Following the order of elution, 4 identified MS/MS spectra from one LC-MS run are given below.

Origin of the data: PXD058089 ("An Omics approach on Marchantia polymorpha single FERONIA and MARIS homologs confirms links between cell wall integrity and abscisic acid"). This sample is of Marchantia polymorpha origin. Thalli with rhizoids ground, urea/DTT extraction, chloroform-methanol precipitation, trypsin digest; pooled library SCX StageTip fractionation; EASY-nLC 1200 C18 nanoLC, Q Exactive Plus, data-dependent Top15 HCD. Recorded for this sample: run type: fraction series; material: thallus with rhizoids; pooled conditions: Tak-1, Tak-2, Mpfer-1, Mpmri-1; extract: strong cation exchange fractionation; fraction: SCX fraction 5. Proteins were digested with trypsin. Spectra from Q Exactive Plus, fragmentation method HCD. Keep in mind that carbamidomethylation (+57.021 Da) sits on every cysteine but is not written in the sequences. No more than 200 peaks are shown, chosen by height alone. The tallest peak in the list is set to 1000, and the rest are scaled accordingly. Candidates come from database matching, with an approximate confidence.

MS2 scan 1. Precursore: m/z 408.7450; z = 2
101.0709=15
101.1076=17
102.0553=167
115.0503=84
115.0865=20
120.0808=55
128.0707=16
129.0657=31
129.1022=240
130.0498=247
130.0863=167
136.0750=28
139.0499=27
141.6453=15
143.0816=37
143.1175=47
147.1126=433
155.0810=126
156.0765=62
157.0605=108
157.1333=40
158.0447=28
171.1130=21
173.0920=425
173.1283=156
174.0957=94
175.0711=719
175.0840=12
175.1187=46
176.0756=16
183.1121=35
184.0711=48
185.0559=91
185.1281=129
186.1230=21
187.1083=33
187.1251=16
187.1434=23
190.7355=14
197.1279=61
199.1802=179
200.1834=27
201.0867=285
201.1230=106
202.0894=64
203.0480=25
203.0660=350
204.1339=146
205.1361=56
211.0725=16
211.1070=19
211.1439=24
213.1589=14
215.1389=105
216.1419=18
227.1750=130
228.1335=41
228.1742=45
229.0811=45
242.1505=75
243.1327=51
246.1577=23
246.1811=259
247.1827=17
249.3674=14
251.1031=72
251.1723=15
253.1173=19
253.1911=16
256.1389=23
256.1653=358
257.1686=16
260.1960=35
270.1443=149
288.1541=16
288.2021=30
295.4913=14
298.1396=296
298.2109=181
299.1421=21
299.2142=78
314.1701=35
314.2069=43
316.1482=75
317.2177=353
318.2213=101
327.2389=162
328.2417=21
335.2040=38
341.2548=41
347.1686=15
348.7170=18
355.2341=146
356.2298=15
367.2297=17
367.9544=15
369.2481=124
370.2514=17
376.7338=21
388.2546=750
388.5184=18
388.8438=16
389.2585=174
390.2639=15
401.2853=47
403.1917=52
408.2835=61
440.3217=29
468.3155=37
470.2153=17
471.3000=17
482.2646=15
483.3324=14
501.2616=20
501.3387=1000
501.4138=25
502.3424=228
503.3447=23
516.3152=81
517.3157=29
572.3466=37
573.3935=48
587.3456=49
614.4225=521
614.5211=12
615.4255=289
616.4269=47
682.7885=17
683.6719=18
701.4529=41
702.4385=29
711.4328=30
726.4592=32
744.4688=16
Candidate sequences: {"DSLLAAVK": 0.99}
Bonds covered: 7 of 7
Precursor neutral mass: 815.475 Da
Marked peaks: 101.1076 -> immonium K | 115.0865 -> AA-CO internal | 129.1022 -> y1-H2O | 130.0863 -> y1-NH3 | 143.0816 -> AA internal | 143.1175 -> AV-CO internal | 147.1126 -> y1 | 157.1333 -> LA-CO internal | 171.1130 -> AV internal | 173.1283 -> SL-CO internal | 175.0711 -> a2 | 176.0756 -> a2 isotope | 183.1121 -> SL-H2O internal | 185.0559 -> b2-H2O | 185.1281 -> LA internal | 199.1802 -> LL-CO internal | 200.1834 -> LL-CO internal isotope | 201.1230 -> SL internal | 203.0660 -> b2 | 227.1750 -> LL internal | 242.1505 -> AAV internal | 246.1811 -> y2 | 247.1827 -> y2 isotope | 251.1723 -> y5^2 | 256.1653 -> LAA internal | 257.1686 -> LAA internal isotope | 288.1541 -> a3 | 298.1396 -> b3-H2O | 298.2109 -> LLA internal | 299.1421 -> b3-H2O isotope | 299.2142 -> LLA internal isotope | 314.2069 -> SLL internal | 316.1482 -> b3 | 317.2177 -> y3 | 318.2213 -> y3 isotope | 355.2341 -> LAAV internal | 369.2481 -> LLAA internal | 370.2514 -> LLAA internal isotope | 388.2546 -> y4 | 389.2585 -> y4 isotope | 390.2639 -> y4 2nd isotope | 482.2646 -> b5-H2O | 501.3387 -> y5 | 502.3424 -> y5 isotope | 503.3447 -> y5 2nd isotope | 614.4225 -> y6 | 615.4255 -> y6 isotope | 616.4269 -> y6 2nd isotope | 701.4529 -> y7

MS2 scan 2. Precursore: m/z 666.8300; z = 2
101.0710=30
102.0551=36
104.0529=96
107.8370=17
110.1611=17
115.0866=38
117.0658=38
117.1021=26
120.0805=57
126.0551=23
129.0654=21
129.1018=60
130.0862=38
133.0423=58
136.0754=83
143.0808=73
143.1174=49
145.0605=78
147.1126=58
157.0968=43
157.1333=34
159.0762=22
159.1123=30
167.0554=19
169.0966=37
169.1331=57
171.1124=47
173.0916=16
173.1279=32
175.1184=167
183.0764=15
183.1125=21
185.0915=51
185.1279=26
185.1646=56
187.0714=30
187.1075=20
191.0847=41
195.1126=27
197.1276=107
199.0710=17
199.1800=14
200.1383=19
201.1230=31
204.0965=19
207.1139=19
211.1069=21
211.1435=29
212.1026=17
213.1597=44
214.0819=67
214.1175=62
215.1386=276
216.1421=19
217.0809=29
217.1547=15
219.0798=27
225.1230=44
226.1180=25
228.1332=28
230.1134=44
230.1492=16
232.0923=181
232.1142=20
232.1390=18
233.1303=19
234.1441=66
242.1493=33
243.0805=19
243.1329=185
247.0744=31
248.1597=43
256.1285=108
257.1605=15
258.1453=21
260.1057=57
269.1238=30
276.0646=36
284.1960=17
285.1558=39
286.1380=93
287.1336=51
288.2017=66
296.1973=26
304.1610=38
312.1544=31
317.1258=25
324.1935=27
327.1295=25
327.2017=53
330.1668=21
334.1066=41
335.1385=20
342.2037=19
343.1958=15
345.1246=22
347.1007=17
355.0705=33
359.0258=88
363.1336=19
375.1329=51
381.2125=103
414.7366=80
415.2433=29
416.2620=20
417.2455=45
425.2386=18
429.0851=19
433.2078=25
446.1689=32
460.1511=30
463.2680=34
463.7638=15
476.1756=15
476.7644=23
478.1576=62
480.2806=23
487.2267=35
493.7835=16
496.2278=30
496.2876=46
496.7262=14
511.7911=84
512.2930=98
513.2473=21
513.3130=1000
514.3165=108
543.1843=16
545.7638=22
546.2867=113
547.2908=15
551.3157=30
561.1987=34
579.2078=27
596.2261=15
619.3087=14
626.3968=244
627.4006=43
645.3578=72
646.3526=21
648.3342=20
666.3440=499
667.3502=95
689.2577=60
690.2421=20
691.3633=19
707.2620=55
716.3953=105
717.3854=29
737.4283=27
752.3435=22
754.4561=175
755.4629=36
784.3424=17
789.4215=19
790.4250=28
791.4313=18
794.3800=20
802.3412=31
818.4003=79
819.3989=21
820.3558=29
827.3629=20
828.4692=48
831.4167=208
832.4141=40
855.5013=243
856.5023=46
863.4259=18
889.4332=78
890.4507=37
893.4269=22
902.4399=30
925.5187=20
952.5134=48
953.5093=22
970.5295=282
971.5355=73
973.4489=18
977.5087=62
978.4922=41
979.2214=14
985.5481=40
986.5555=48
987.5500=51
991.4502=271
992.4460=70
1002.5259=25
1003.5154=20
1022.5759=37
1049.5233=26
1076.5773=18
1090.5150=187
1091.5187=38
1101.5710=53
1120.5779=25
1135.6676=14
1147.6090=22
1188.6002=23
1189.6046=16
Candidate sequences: {"SGSMDTQIPQLR": 0.99}
Bonds covered: 10 of 11
Precursor neutral mass: 1331.645 Da
Marked peaks: 101.0710 -> immonium Q | 104.0529 -> immonium M | 117.0658 -> a2 | 145.0605 -> b2 | 175.1184 -> y1 | 204.0965 -> a3 | 214.0819 -> b3-H2O | 232.0923 -> b3 | 288.2017 -> y2 | 334.1066 -> SMD internal | 335.1385 -> a4 | 343.1958 -> TQI internal | 345.1246 -> b4-H2O | 363.1336 -> b4 | 416.2620 -> y3 | 460.1511 -> b5-H2O | 476.7644 -> y8-H2O^2 | 478.1576 -> b5 | 496.2876 -> y4-NH3 | 513.3130 -> y4 | 514.3165 -> y4 isotope | 561.1987 -> b6-H2O | 579.2078 -> b6 | 626.3968 -> y5 | 627.4006 -> y5 isotope | 689.2577 -> b7-H2O | 690.2421 -> b7-NH3 | 707.2620 -> b7 | 737.4283 -> y6-NH3 | 754.4561 -> y6 | 755.4629 -> y6 isotope | 802.3412 -> b8-H2O | 820.3558 -> b8 | 855.5013 -> y7 | 856.5023 -> y7 isotope | 952.5134 -> y8-H2O | 953.5093 -> y8-H2O isotope | 970.5295 -> y8 | 971.5355 -> y8 isotope | 1101.5710 -> y9 | 1188.6002 -> y10 | 1189.6046 -> y10 isotope

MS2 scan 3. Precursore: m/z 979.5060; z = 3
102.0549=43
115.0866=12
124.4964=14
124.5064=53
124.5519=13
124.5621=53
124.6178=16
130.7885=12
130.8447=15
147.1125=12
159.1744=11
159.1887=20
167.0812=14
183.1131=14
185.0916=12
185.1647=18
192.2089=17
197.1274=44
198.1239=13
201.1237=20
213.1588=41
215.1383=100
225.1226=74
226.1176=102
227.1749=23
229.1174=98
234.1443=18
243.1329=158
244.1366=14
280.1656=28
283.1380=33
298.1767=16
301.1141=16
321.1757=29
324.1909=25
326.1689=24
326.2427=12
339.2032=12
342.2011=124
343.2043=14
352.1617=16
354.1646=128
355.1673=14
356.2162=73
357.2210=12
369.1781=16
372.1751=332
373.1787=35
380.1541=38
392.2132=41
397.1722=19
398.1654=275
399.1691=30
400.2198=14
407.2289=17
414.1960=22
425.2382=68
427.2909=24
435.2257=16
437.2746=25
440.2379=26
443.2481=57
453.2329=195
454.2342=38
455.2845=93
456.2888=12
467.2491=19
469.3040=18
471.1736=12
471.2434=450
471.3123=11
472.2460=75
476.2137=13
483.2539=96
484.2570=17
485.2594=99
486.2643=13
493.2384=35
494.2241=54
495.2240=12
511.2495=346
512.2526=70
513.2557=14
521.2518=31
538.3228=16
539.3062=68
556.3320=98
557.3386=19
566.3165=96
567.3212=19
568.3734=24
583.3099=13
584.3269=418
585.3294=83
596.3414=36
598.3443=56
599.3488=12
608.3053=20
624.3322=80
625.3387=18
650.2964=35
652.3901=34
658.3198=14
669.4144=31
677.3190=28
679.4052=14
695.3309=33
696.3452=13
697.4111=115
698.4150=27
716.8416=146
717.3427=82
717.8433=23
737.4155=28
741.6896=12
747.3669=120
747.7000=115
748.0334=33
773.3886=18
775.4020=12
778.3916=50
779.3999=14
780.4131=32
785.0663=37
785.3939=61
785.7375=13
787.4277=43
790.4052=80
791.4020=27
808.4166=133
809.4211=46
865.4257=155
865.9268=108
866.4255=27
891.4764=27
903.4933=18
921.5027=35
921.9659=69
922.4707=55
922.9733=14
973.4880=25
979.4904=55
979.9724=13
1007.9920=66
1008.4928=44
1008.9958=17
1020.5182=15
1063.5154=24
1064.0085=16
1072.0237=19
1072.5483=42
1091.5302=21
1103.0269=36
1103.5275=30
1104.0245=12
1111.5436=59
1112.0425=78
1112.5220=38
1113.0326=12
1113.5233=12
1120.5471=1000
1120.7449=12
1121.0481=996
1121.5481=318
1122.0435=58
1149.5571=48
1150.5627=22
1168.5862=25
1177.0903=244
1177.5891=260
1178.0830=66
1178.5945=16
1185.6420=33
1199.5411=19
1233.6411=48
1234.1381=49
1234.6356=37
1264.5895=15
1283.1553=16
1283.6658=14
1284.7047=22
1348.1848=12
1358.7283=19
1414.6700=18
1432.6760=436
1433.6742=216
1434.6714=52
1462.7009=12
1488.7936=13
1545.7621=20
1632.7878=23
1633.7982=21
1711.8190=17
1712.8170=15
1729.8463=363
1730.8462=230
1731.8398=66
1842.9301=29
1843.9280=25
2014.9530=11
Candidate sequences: {"ELEVILPQGDIPSIPADEEIKEEASSK": 0.99}
Bonds covered: 23 of 26
Precursor neutral mass: 2935.496 Da
Marked peaks: 102.0549 -> a1 | 147.1125 -> y1 | 167.0812 -> PS-H2O internal | 183.1131 -> SI-H2O internal | 185.0916 -> PS internal | 185.1647 -> VI-CO internal | 198.1239 -> PQ-CO internal | 201.1237 -> SI internal | 213.1588 -> VI internal | 215.1383 -> a2 | 225.1226 -> b2-H2O | 226.1176 -> PQ internal | 227.1749 -> IL internal | 229.1174 -> EV internal | 234.1443 -> y2 | 243.1329 -> b2 | 244.1366 -> b2 isotope | 280.1656 -> IPS-H2O internal | 283.1380 -> PQG internal | 298.1767 -> IPS internal | 301.1141 -> QGD internal | 321.1757 -> y3 | 324.1909 -> LEV-H2O internal | 326.1689 -> DIP internal | 326.2427 -> VIL internal | 339.2032 -> LPQ internal | 342.2011 -> LEV internal | 343.2043 -> LEV internal isotope | 354.1646 -> b3-H2O | 355.1673 -> b3-H2O isotope | 372.1751 -> b3 | 373.1787 -> b3 isotope | 392.2132 -> y4 | 398.1654 -> PQGD internal | 399.1691 -> PQGD internal isotope | 414.1960 -> QGDI internal | 443.2481 -> a4 | 453.2329 -> b4-H2O | 454.2342 -> b4-H2O isotope | 455.2845 -> LEVI internal | 456.2888 -> LEVI internal isotope | 471.2434 -> b4 | 472.2460 -> b4 isotope | 511.2495 -> PQGDI internal | 512.2526 -> PQGDI internal isotope | 513.2557 -> PQGDI internal 2nd isotope | 521.2518 -> y5 | 556.3320 -> a5 | 557.3386 -> a5 isotope | 566.3165 -> b5-H2O | 567.3212 -> b5-H2O isotope | 584.3269 -> b5 | 585.3294 -> b5 isotope | 608.3053 -> PQGDIP internal | 650.2964 -> y6 | 669.4144 -> a6 | 679.4052 -> b6-H2O | 697.4111 -> b6 | 698.4150 -> b6 isotope | 716.8416 -> y13^2 | 717.3427 -> y13^2 isotope | 717.8433 -> y13^2 2nd isotope | 773.3886 -> y14^2 | 778.3916 -> y7 | 779.3999 -> y7 isotope | 865.4257 -> y16^2 | 865.9268 -> y16^2 isotope | 866.4255 -> y16^2 2nd isotope | 891.4764 -> y8 | 921.9659 -> y17^2 | 922.4707 -> y17^2 isotope | 922.9733 -> y17^2 2nd isotope | 1007.9920 -> y19^2 | 1008.4928 -> y19^2 isotope | 1008.9958 -> y19^2 2nd isotope | 1020.5182 -> y9 | 1063.5154 -> y20-NH3^2 | 1064.0085 -> y20-NH3^2 isotope | 1072.0237 -> y20^2 | 1111.5436 -> y21-H2O^2 | 1112.0425 -> y21-H2O^2 isotope | 1120.5471 -> y21^2 | 1121.0481 -> y21^2 isotope | 1121.5481 -> y21^2 2nd isotope | 1122.0435 -> y21^2 3rd isotope | 1149.5571 -> y10 | 1150.5627 -> y10 isotope | 1168.5862 -> y22-NH3^2 | 1177.0903 -> y22^2 | 1177.5891 -> y22^2 isotope | 1178.0830 -> y22^2 2nd isotope | 1178.5945 -> y22^2 3rd isotope | 1233.6411 -> y23^2 | 1234.1381 -> y23^2 isotope | 1234.6356 -> y23^2 2nd isotope | 1264.5895 -> y11 | 1283.1553 -> y24^2 | 1283.6658 -> y24^2 isotope | 1414.6700 -> y13-H2O | 1432.6760 -> y13 | 1433.6742 -> y13 isotope | 1434.6714 -> y13 2nd isotope | 1545.7621 -> y14 | 1632.7878 -> y15 | 1633.7982 -> y15 isotope | 1711.8190 -> y16-H2O | 1712.8170 -> y16-H2O isotope | 1729.8463 -> y16 | 1730.8462 -> y16 isotope | 1731.8398 -> y16 2nd isotope | 1842.9301 -> y17 | 1843.9280 -> y17 isotope

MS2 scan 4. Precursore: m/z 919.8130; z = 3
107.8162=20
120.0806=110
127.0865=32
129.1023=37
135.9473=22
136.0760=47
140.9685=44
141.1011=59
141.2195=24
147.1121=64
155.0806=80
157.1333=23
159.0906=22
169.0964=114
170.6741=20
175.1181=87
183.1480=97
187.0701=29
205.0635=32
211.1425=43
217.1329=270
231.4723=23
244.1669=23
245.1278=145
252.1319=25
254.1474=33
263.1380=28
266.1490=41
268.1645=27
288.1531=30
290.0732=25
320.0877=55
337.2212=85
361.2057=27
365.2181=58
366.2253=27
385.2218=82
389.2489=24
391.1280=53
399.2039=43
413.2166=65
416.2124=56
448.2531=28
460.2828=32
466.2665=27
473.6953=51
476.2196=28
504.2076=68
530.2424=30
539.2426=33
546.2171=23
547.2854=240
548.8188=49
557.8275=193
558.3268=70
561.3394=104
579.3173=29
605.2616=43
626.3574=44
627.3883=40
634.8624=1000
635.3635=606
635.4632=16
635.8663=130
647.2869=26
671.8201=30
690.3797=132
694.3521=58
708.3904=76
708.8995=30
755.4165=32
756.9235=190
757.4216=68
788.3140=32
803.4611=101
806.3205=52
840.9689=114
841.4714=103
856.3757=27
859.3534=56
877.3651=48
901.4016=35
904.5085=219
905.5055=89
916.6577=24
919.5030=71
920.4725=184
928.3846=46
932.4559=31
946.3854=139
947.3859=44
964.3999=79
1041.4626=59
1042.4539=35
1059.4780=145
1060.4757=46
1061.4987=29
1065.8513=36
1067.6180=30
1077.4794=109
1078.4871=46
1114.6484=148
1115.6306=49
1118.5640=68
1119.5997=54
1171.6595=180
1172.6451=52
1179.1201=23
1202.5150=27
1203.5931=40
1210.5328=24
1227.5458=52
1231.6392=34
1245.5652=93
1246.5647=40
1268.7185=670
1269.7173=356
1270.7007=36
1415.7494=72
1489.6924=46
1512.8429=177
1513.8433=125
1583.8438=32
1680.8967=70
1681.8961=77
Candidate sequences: {"M(ox)GDALTGGSASLPAPFPGPITLETALTR": 0.99}
Bonds covered: 22 of 27
Precursor neutral mass: 2756.417 Da
Marked peaks: 120.0806 -> immonium F | 127.0865 -> PG-CO internal | 141.1011 -> PA-CO internal | 155.0806 -> PG internal | 169.0964 -> PA internal | 175.1181 -> y1 | 183.1480 -> LP-CO internal | 187.0701 -> DA internal | 205.0635 -> b2 | 211.1425 -> LP internal | 217.1329 -> PF-CO internal | 245.1278 -> PF internal | 252.1319 -> PGP internal | 266.1490 -> PAP internal | 268.1645 -> GPI internal | 320.0877 -> b3 | 365.2181 -> PGPI internal | 366.2253 -> PGPI internal isotope | 389.2489 -> y3 | 391.1280 -> b4 | 399.2039 -> PFPG internal | 413.2166 -> PAPF internal | 460.2828 -> y4 | 466.2665 -> PGPIT internal | 476.2196 -> a5 | 504.2076 -> b5 | 548.8188 -> y10-H2O^2 | 557.8275 -> y10^2 | 558.3268 -> y10^2 isotope | 561.3394 -> y5 | 605.2616 -> b6 | 626.3574 -> y12-NH3^2 | 634.8624 -> y12^2 | 635.3635 -> y12^2 isotope | 635.8663 -> y12^2 2nd isotope | 690.3797 -> y6 | 708.3904 -> y13^2 | 756.9235 -> y14^2 | 757.4216 -> y14^2 isotope | 788.3140 -> b9-H2O | 803.4611 -> y7 | 806.3205 -> b9 | 840.9689 -> y16^2 | 841.4714 -> y16^2 isotope | 859.3534 -> b10-H2O | 877.3651 -> b10 | 904.5085 -> y8 | 905.5055 -> y8 isotope | 946.3854 -> b11-H2O | 947.3859 -> b11-H2O isotope | 964.3999 -> b11 | 1059.4780 -> b12-H2O | 1060.4757 -> b12-H2O isotope | 1077.4794 -> b12 | 1078.4871 -> b12 isotope | 1114.6484 -> y10 | 1171.6595 -> y11 | 1227.5458 -> b14-H2O | 1245.5652 -> b14 | 1246.5647 -> b14 isotope | 1268.7185 -> y12 | 1269.7173 -> y12 isotope | 1489.6924 -> b16 | 1512.8429 -> y14 | 1513.8433 -> y14 isotope | 1583.8438 -> y15 | 1680.8967 -> y16 | 1681.8961 -> y16 isotope